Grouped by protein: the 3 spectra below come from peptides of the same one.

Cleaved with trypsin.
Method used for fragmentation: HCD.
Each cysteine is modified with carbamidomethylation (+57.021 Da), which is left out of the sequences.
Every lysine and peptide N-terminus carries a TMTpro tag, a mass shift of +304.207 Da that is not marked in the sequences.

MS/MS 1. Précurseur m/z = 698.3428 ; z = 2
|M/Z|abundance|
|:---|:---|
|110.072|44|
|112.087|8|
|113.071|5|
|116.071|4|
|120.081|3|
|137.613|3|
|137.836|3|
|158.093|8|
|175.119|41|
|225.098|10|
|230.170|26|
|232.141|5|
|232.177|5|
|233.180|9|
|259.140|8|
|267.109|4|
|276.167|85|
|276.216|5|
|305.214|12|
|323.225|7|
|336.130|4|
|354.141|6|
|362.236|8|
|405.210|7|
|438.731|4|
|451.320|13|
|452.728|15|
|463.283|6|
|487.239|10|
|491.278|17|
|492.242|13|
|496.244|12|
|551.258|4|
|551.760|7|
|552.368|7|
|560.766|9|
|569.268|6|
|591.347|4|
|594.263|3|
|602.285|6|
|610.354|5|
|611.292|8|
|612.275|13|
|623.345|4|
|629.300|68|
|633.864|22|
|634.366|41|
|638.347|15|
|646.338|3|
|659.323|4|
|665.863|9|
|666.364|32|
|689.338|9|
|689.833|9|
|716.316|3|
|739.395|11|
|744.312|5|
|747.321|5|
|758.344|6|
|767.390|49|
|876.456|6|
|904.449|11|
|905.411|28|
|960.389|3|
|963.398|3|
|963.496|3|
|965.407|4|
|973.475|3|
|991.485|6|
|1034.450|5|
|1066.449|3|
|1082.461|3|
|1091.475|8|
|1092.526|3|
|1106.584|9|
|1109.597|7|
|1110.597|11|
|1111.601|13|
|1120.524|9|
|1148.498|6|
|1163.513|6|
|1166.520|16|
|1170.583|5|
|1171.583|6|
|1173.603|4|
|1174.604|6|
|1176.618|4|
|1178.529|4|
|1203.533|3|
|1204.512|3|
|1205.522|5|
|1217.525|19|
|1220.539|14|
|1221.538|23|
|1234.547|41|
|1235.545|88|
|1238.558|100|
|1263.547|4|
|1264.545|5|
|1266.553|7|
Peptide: GEFEHSETR (99%)
Labelled peaks:
y1 +R 175.119
y2 +T 276.167
y3 +E 405.210
y4 +S 492.242
y5 +H 629.300
y6 +E 758.344
y7 +F 905.411
y8 +E 1034.450
b1 +G 362.236
b2 +E 491.278
b3 +F 638.347
b4 +E 767.390
b5 +H 904.449
b5^2 452.728
b6 +S 991.485
b6^2 496.244
b7 +E 1120.524
b7^2 560.766
b8^2 +T 611.292
y1-NH3 158.093
y2-NH3 259.140
y5-NH3 612.275
b6-H2O 973.475
b6-H2O^2 487.239
b7-H2O^2 551.760
b8-H2O^2 602.285
a2 463.283
a3 610.354
a4 739.395
a5 876.456
a7 1092.526
prec-H2O^2 689.338
prec-NH3^2 689.833
HS internal 225.098
EH internal 267.109
EHS-H2O internal 336.130
EHS internal 354.141
imm H 110.072
imm R-NH3 112.087
imm F 120.081
whole tag 305.214

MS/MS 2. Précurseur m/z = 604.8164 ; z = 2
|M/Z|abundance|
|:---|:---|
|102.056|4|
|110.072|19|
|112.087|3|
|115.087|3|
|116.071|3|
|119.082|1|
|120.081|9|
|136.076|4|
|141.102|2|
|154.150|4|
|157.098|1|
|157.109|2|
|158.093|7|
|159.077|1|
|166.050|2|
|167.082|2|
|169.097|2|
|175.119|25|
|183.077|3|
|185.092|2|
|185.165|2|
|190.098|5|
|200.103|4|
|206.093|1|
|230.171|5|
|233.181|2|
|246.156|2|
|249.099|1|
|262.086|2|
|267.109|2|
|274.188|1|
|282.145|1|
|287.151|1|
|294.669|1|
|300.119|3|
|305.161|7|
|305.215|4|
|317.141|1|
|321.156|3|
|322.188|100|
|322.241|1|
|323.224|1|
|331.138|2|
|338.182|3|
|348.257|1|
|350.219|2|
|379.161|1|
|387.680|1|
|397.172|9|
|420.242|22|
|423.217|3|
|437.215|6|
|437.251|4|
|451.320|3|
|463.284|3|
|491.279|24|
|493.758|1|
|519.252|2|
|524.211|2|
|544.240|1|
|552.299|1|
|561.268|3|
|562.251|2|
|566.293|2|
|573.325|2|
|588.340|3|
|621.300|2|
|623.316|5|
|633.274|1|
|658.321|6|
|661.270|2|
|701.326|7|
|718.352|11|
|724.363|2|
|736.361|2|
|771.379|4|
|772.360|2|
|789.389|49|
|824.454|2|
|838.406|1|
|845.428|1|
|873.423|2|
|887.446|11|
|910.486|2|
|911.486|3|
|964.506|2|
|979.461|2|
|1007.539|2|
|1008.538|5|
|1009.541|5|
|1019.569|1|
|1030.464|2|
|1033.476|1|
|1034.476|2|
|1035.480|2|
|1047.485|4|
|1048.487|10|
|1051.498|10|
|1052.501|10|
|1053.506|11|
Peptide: DAPPSDFR (98%)
Labelled peaks:
y1 +R 175.119
y2 +F 322.188
y3 +D 437.215
y5 +PS 621.300
y6 +P 718.352
y7 +A 789.389
b1 +D 420.242
b2 +A 491.279
b6 887.446
y1-H2O 157.109
y1-NH3 158.093
y2-NH3 305.161
y6-NH3 701.326
y7-H2O 771.379
y7-NH3 772.360
a2 463.284
AP-CO internal 141.102
PS-CO internal 157.098
PS-H2O internal 167.082
AP internal 169.097
PS internal 185.092
PPS internal 282.145
PSD internal 300.119
PPSD internal 397.172
PPSDF internal 544.240
imm R-NH3 112.087
imm F 120.081
whole tag 305.215

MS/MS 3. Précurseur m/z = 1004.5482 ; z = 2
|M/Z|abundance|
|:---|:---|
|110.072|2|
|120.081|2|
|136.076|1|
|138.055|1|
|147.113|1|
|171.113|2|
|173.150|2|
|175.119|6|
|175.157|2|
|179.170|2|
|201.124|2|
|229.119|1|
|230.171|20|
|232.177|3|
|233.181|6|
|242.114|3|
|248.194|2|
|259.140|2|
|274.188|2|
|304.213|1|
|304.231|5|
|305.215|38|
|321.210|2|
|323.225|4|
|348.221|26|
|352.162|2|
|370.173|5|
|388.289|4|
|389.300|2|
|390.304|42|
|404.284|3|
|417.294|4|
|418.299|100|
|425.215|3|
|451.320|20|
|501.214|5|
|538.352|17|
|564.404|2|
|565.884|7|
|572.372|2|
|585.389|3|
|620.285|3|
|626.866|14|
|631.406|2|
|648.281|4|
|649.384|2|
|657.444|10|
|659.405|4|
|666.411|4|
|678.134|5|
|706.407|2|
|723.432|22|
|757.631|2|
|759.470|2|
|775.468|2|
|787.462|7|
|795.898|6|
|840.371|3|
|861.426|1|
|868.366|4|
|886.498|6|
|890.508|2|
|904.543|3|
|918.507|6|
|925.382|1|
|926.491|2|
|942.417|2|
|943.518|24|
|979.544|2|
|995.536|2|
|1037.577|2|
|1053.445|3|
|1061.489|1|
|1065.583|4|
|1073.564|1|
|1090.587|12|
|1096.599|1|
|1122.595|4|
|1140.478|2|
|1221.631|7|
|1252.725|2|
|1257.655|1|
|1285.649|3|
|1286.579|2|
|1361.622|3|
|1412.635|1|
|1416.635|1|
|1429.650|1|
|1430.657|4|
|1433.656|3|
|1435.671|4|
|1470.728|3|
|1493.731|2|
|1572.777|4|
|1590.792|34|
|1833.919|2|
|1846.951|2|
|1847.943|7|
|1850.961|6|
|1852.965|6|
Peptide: LPGSQMFGYGQSK (99%)
Labelled peaks:
y1 +K 451.320
y2 +S 538.352
y3 +Q 666.411
y4 +G 723.432
y5 +Y 886.498
y6 +G 943.518
y7 +F 1090.587
y8 +M 1221.631
y11 +GSQ 1493.731
y12 +P 1590.792
y12^2 795.898
b1 +L 418.299
b3 +PG 572.372
b4 +S 659.405
b5 +Q 787.462
b6 +M 918.507
b7 +F 1065.583
b8 +G 1122.595
b9 +Y 1285.649
b11 +GQ 1470.728
y3-NH3 649.384
y4-NH3 706.407
y6-NH3 926.491
y7-NH3 1073.564
y12-H2O 1572.777
a1 390.304
a4 631.406
a5 759.470
a6 890.508
a7 1037.577
a9 1257.655
prec-H2O^2 995.536
PGS internal 242.114
PGSQ internal 370.173
PGSQM internal 501.214
PGSQMF internal 648.281
imm F 120.081
imm Y 136.076
whole tag 305.215

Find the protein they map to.
RNA-binding protein 6 (RBM6, P78332, Homo sapiens).

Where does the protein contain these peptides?
DAPPSDFR (169-176), GEFEHSETR (332-340), LPGSQMFGYGQSK (413-425).

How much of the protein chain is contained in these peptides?
Coverage = 30/1123 residues = 3%.